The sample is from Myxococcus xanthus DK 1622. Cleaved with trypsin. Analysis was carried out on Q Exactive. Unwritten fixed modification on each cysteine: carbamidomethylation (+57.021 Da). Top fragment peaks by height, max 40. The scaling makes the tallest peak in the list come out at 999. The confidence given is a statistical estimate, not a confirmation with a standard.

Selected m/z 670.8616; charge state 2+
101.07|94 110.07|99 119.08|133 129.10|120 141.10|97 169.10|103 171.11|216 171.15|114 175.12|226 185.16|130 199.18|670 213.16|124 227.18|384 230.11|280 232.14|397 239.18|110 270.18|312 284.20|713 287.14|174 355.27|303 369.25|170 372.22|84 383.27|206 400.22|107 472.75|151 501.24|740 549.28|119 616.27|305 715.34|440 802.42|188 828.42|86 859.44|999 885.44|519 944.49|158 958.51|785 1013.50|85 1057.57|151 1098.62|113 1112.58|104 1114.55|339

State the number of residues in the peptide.
It has 13 residues.

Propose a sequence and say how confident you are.
LITQGIVN(+0.98)GPDGR
ID confidence: 99%

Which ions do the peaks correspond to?
  175.12 y1 +R
  232.14 y2 +G
  501.24 y5 +GPD
  616.27 y6 +N(+0.98)
  715.34 y7 +V
  828.42 y8 +I
  885.44 y9 +G
  1013.50 y10 +Q
  1114.55 y11 +T
  227.18 b2 +LI
  199.18 a2
  270.18 GIV internal
  287.14 TQG internal
  400.22 ITQG internal
  101.07 Q immonium

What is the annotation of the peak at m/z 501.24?
At m/z 501.24 the ion is y5, which denotes the last 5 residues (GPDGR), charge 1+.